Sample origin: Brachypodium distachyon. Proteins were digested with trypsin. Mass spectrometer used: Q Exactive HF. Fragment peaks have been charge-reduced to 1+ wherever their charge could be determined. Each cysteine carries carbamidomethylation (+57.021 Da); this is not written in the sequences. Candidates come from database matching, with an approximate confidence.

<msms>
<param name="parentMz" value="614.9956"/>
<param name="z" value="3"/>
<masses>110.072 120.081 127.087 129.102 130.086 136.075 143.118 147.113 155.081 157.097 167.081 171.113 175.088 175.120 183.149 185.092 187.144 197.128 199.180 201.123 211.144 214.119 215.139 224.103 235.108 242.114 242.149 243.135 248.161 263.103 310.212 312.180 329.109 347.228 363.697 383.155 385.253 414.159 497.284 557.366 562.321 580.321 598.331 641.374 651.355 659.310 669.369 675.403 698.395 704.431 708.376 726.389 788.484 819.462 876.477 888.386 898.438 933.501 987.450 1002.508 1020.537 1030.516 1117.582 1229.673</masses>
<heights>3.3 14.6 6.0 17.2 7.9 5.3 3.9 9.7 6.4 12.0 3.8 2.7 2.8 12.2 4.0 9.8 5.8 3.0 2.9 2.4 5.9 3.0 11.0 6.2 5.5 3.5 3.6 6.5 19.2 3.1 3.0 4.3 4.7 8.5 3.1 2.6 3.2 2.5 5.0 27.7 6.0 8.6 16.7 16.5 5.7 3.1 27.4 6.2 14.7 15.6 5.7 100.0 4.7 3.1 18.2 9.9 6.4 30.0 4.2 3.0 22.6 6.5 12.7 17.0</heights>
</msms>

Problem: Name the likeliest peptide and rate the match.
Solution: RPSVGTAGPSGGDFPLVTK
Confidence: firm
Alternative assignments: none close

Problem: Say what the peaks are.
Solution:
726.389  b8
933.501  y9
557.366  y5
669.369  b7
1020.537  y10
248.161  y2
876.477  y8
129.102  y1-H2O
598.331  b6
641.374  a7
704.431  y6
698.395  a8
120.081  immonium F
1117.582  y11
157.097  VG internal
185.092  PS internal
147.113  y1
580.321  b6-H2O
347.228  y3
130.086  y1-NH3
155.081  GP internal
224.103  GPS-H2O internal
127.087  GP-CO internal
211.144  PL internal
708.376  b8-H2O
651.355  b7-H2O
235.108  DF-CO internal
497.284  b5
183.149  PL-CO internal
167.081  PS-H2O internal
242.114  GPS internal
819.462  y7
263.103  DF internal
363.697  b8^2+
310.212  PLV internal
414.159  PSGGD internal
201.123  VT internal

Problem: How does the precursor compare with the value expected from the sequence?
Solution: Calculated m/z: 614.9951; error: +0.8 ppm.

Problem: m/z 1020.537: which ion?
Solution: You are looking at y10 at m/z 1020.537, which corresponds to the last 10 residues (SGGDFPLVTK), charge 1+.

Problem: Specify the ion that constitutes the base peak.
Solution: m/z 726.389 = b8; the first 8 residues (RPSVGTAG), charge 1+.

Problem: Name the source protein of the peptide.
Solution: ribose-5-phosphate isomerase (LOC100828827, I1GMM6), residues 221 to 239.